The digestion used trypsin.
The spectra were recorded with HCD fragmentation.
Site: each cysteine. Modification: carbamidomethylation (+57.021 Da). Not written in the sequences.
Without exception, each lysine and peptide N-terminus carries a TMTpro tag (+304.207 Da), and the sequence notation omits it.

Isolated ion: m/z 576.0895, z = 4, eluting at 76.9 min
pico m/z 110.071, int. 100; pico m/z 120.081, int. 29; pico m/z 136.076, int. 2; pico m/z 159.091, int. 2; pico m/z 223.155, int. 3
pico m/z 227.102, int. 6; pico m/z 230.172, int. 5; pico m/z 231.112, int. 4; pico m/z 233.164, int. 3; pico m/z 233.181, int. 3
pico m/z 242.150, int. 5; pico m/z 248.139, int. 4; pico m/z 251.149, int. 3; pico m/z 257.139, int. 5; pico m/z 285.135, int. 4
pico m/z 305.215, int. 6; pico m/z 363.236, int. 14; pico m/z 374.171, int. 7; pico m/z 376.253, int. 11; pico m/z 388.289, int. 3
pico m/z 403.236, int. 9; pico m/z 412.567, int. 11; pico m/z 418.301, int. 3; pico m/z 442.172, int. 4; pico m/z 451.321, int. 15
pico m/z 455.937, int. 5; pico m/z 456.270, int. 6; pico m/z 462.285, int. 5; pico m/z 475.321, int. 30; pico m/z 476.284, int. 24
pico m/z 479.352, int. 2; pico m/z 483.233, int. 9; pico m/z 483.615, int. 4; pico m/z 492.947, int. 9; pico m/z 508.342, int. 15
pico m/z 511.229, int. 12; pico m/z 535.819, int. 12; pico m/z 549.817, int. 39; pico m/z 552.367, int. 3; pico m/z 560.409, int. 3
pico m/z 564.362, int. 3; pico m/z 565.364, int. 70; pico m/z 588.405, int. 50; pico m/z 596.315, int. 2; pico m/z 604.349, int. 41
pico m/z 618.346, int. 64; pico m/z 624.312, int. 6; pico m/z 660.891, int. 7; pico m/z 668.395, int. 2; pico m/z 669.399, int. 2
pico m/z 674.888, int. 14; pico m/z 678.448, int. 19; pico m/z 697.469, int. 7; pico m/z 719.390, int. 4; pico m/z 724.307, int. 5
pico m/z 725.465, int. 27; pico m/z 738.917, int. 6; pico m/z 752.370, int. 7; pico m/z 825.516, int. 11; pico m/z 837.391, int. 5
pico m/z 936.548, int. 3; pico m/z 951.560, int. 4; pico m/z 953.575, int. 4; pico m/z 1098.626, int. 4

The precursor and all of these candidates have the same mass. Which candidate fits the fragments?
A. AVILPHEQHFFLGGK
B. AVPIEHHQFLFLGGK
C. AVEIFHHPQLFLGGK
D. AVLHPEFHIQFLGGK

It's D: AVLHPEFHIQFLGGK.

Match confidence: secure, 99%
Peak assignments:
immonium H 110.071
y3 565.364
b8++ 618.346
b3 588.405
b7++ 549.817
b2 475.321
immonium F 120.081
b4 725.465
b6++ 476.284
y4 678.448
y1 451.321
y2 508.342
b9++ 674.888
b4++ 363.236
int. HPEF 511.229
b1 376.253
y5 825.516
b8+++ 412.567
b10+++ 492.947
a4 697.469
int. PEF 374.171
int. PEFHIQ 752.370
b10++ 738.917
whole tag 305.215
int. PEFHI 624.312
int. PE 227.102
int. FH-CO 257.139
int. IQ 242.150
b7 1098.626
b6 951.560
y6 953.575
int. FH 285.135
int. LH-CO 223.155
a3 560.409
int. LH 251.149
y6-NH3 936.548